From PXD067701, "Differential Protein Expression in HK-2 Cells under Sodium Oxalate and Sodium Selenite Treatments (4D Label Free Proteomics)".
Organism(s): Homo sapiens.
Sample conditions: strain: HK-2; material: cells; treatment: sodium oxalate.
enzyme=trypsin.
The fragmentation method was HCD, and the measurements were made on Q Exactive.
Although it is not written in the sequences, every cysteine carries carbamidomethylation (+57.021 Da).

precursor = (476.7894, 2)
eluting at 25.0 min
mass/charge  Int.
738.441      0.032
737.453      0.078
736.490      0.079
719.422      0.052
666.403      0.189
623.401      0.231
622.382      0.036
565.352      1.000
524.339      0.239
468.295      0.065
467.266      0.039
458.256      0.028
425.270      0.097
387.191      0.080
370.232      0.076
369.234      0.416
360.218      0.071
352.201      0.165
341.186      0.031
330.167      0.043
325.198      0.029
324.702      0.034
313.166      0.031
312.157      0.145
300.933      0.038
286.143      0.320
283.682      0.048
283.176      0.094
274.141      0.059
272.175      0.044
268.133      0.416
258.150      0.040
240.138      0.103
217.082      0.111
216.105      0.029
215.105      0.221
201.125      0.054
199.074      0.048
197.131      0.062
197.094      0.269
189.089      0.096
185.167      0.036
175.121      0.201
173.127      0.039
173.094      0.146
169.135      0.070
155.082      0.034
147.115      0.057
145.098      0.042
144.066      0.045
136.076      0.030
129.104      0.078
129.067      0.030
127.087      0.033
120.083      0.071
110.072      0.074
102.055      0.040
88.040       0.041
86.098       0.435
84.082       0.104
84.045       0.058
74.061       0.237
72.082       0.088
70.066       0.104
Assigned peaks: y1 +R = 175.121 | y3 +LH = 425.270 | y4 +V = 524.339 | y5 +V = 623.401 | y6 +L = 736.490 | b2 +DT = 217.082 | b3 +L = 330.167 | b2-H2O = 199.074 | b3-H2O = 312.157 | a1 = 88.040 | a2 = 189.089 | Imm-V = 72.082 | Imm-T = 74.061 | Imm-L/I = 86.098 | Imm-H = 110.072
Proposed peptide: DTLVVLHR
Confidence: 0.98
Bonds covered: 5 of 7 | Peptide ends: one end was not made by the enzyme | Stretches of unproven order: D1-T2, L6-H7